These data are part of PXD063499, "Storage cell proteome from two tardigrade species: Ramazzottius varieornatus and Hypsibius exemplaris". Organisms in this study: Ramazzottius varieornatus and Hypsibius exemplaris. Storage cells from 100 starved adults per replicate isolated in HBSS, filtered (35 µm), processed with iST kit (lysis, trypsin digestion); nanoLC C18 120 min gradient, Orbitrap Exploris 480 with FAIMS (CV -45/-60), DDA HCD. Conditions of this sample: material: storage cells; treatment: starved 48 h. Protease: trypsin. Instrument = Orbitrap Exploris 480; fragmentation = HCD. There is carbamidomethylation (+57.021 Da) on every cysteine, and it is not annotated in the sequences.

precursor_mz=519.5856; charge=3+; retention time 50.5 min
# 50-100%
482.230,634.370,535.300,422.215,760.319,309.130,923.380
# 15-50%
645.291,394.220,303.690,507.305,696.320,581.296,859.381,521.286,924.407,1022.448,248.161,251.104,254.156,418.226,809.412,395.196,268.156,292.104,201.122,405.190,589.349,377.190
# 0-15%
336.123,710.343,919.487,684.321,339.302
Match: LGNHIVYDYSM[Oxidation]TK
Assignment confidence: 99%
Explained intensity: 76%
Measured neutral mass: 1555.735 Da
Assigned peaks:
248.161 y2
395.196 y3
482.230 y4
645.291 y5
760.319 y6
923.380 y7
1022.448 y8
422.215 b4
535.300 b5
268.156 b5++
634.370 b6
377.190 y3-H2O
581.296 y5-CH4SO
696.320 y6-CH4SO
859.381 y7-CH4SO
405.190 b4-NH3
394.220 a4
507.305 a5
251.104 internal YS
309.130 internal GNH
336.123 internal SM[Oxidation]T